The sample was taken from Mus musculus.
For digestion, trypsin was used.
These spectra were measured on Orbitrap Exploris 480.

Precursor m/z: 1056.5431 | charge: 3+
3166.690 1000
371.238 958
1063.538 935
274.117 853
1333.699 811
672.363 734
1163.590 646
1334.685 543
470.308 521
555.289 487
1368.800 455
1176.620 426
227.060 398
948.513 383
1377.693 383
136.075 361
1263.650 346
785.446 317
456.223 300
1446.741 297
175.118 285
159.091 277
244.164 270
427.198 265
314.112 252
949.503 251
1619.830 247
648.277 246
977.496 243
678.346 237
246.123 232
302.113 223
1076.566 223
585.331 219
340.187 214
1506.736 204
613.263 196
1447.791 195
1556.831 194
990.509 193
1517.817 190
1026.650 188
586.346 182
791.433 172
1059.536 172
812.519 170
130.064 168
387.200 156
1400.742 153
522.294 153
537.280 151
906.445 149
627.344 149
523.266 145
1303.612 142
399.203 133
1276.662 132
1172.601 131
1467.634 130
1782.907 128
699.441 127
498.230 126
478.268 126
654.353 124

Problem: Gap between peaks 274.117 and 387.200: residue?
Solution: Subtraction gives 113.083, which matches the residue mass of leucine or isoleucine (L/I) (113.084).

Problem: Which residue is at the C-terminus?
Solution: That is arginine (R).

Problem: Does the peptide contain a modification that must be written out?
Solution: Modifications to report: none.

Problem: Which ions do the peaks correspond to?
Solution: 175.118 y_1 | 371.238 y_3 | 470.308 y_4 | 585.331 y_5 | 785.446 y_7 | 948.513 y_8 | 1063.538 y_9 | 1176.620 y_10 | 1263.650 y_11 | 1377.693 y_12 | 1506.736 y_13 | 1619.830 y_14 | 274.117 b_2 | 387.200 b_3 | 672.363 b_6 | 523.266 y_9-18^2 | 456.223 b_4-18 | 555.289 b_5-18 | 654.353 b_6-18 | 246.123 a_2 | 340.187 internal-PLE | 136.075 imm. Y | 159.091 imm. W

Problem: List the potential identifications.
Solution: SWLSVVPLESLSSYLENSIDYLSDVPVR
Confidence: high, 99%
Likely also present: GYTSWAIGLSVADLAESIMK (2+), giving 478.268 y_4 | 678.346 y_6 | 791.433 y_7 | 977.496 y_9 | 1076.566 y_10 | 1163.590 y_11 | 1333.699 y_13 | 1517.817 y_15